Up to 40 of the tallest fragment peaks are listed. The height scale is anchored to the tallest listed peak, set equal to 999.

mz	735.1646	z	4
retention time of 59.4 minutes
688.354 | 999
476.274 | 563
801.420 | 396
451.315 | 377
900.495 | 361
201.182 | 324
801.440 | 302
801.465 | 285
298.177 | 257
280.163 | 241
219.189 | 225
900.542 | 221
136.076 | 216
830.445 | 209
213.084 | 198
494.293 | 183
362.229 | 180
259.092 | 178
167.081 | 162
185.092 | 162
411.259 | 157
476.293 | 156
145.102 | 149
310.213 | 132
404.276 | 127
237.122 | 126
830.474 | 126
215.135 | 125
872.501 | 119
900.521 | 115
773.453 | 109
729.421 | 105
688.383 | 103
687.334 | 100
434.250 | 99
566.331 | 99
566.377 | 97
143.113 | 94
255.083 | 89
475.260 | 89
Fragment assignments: 451.315 -> y1, 566.331 -> y2, 729.421 -> y3, 830.445 -> y4, 362.229 -> b1, 476.274 -> b2, 688.354 -> b4, 801.440 -> b5, 900.521 -> b6, 280.163 -> internal PSL-H2O, 298.177 -> internal PSL, 310.213 -> internal LVP, 411.259 -> internal PSLL, 136.076 -> Y immonium
Sequence: (+304.21)-GNPDLVPSLLTLALNDAVTYDK(+304.21)
Conf.: strong, 90%
Other contenders: none
Mods: an iTRAQ 8-plex tag on the N-terminus and an iTRAQ 8-plex tag on K22 | Elemental formula: C118[13C]14H217N31[15N]2O41 | Calculated monoisotopic mass: 2936.6320 Da | Precursor mass error: -0.9 ppm | Explained intensity: 47% | Cleavages seen: 9 of 21 | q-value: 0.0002 | Precursor neutral mass: 2936.629 Da | Order not fixed by the main ion series: P3-D4, P7-V18

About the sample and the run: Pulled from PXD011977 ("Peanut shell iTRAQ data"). Taxonomy: Arachis hypogaea. Conditions of this sample: run type: fraction series; material: shell; extract: high-pH reversed-phase peptide fraction; itraq channels: mixed treatment conditions. The enzyme used for digestion was trypsin. The instrument used was TripleTOF 5600.